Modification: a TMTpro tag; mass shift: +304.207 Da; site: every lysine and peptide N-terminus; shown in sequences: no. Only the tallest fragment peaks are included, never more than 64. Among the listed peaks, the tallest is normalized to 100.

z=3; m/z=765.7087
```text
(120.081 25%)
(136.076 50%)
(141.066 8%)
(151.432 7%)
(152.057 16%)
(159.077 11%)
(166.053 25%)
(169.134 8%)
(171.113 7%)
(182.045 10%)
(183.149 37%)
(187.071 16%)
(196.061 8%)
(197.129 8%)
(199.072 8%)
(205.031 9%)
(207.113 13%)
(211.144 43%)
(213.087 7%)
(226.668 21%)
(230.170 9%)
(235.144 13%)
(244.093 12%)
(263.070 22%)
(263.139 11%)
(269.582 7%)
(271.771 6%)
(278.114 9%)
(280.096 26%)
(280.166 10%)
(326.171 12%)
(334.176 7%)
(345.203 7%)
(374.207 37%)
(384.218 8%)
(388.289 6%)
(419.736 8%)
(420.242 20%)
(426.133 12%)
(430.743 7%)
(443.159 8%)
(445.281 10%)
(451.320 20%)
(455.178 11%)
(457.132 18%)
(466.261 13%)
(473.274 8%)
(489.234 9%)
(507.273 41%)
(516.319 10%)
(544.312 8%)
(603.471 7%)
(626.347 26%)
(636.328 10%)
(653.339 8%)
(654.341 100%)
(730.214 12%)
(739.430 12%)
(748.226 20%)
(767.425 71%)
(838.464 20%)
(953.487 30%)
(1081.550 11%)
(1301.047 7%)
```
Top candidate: DSFLADQLDPIYVAYNM[Oxidation]
Match probability: 99%
Mods: oxidation on M17
Theoretical neutral mass: 2294.1101 Da
Error: -2.6 ppm
Intensity explained: 70%
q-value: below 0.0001
Fragment matches: {"b3": 654.341, "b4": 767.425, "immonium Y": 136.076, "internal-PI": 211.144, "b2": 507.273, "internal-PIY": 374.207, "internal-PI-CO": 183.149, "b6": 953.487, "y2": 280.096, "a3": 626.347, "immonium F": 120.081, "y1": 166.053, "y2-NH3": 263.070, "b1": 420.242, "b5": 838.464, "internal-AD": 187.071, "internal-YV-CO": 235.144, "internal-LDP": 326.171, "a4": 739.430, "y3-NH3": 426.133, "internal-DQ": 244.093, "b7": 1081.550, "internal-YV": 263.139, "internal-AD-CO": 159.077, "b3-H2O": 636.328, "internal-DPIY": 489.234, "internal-YN": 278.114, "internal-PIYV": 473.274, "y3": 443.159, "internal-PIYVA": 544.312, "internal-VA": 171.113, "internal-DP": 213.087, "internal-YVA": 334.176}

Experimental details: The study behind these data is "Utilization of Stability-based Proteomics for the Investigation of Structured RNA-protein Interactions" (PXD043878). The sample derives from Homo sapiens. The sample: strain: LNCaP; material: nuclear lysate. enzyme=trypsin. Which instrument and fragmentation? Orbitrap Exploris 480 and HCD.